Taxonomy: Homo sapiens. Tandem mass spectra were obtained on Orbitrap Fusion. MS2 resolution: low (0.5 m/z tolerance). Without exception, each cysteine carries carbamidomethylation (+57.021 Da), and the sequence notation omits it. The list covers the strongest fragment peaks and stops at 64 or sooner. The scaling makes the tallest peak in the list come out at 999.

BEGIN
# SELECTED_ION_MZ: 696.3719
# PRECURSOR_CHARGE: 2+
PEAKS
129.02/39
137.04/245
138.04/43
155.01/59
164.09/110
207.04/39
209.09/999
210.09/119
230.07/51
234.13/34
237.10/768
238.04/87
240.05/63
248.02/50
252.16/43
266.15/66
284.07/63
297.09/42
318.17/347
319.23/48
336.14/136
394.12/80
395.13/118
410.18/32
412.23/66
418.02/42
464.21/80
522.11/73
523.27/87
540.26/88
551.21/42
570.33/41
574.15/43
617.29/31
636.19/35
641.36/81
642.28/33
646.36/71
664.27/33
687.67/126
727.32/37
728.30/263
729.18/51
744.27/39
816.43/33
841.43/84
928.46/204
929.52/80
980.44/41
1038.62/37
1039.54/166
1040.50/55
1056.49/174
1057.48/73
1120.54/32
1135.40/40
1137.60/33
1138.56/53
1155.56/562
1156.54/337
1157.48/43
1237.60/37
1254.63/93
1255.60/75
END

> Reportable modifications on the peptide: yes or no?
Yes. Present: a heavy SILAC label on K12.

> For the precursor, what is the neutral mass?
First m/z − 1.00728, then × 2: 1390.729 Da.

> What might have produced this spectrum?
1) HVVQSISTQQEK[Label:13C(6)15N(2)]: 0.99

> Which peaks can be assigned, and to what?
y1-H2O = 137.04, y1 = 155.01, a2 = 209.09, b2 = 237.10, y2-H2O = 266.15, y2 = 284.07, b3-H2O = 318.17, b3 = 336.14, y3-H2O = 394.12, y3-NH3 = 395.13, y3 = 412.23, b4 = 464.21, a5 = 523.27, y4 = 540.26, b5 = 551.21, y5 = 641.36, y5 isotope = 642.28, b6-H2O = 646.36, b6 = 664.27, y6 = 728.30, y6 isotope = 729.18, y7 = 841.43, y8 = 928.46, y8 isotope = 929.52, b9 = 980.44, y9-H2O = 1038.62, y9-NH3 = 1039.54, y9-NH3 isotope = 1040.50, y9 = 1056.49, y9 isotope = 1057.48, y10-H2O = 1137.60, y10-NH3 = 1138.56, y10 = 1155.56, y10 isotope = 1156.54, y11 = 1254.63, y11 isotope = 1255.60

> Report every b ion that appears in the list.
b2, b3, b4, b5, b6 and b9.

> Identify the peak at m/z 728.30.
m/z 728.30 is labelled y6, which refers to the last 6 residues (STQQEK), charge 1+.